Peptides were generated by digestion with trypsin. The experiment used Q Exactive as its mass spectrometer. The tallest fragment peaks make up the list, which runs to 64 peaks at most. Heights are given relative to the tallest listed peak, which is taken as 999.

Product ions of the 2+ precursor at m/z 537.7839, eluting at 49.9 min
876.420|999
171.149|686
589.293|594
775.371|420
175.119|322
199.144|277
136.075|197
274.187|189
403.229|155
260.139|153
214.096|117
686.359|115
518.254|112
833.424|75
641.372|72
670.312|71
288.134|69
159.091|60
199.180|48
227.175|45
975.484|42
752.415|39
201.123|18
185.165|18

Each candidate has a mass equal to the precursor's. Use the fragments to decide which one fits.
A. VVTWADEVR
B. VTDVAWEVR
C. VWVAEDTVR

Pick A, VVTWADEVR.

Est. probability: 0.99
Peak annotations:
175.119,y(1)+
274.187,y(2)+
403.229,y(3)+
518.254,y(4)+
589.293,y(5)+
775.371,y(6)+
876.420,y(7)+
975.484,y(8)+
199.144,b(2)+
171.149,a(2)+
201.123,internal VT
260.139,internal TW-CO
288.134,internal TW
159.091,W immonium